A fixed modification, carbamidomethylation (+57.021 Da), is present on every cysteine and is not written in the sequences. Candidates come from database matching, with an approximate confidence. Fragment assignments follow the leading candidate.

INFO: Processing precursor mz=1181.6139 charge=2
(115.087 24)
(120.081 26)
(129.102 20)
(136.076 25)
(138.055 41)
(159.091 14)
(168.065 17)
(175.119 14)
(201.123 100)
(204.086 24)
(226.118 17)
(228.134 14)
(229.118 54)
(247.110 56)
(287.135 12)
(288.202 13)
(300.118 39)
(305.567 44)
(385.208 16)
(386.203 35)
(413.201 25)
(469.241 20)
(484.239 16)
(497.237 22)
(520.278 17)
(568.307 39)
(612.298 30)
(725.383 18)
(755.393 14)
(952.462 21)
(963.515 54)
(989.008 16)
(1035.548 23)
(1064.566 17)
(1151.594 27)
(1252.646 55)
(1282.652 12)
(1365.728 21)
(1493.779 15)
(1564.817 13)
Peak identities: [(129.10, "y1-H2O"), (201.12, "a2"), (229.12, "b2"), (300.12, "int PSD"), (386.20, "b3"), (413.20, "int PSDI"), (484.24, "int PSDIA"), (612.30, "int PSDIAQ"), (963.52, "y9"), (989.01, "y19++"), (1064.57, "y10"), (1151.59, "y11"), (1252.65, "y12"), (1365.73, "y13"), (1493.78, "y14"), (1564.82, "y15")]
Possible sequences:
  DIR(cit)PSDIAQITSTPTSSMLTVK (prob. 40%)
  other (prob. 60%)
Measured neutral mass: 2361.213 Da

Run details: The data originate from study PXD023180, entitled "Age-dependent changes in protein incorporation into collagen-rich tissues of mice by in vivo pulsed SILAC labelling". The sample derives from Mus musculus. Bone/cartilage: DTT/IAA, 4 M GuHCl, trypsin; plasma and cryomilled skin: urea/SDS extraction, methanol/chloroform precipitation, trypsin; C18 SPE. Nano-LC (50 cm EASY-Spray, 60 min gradient) on Orbitrap Fusion Lumos or Q Exactive HF. Sample conditions: treatment: pulsed SILAC heavy lysine diet. The digesting enzyme was trypsin. The experiment used HCD for fragmentation.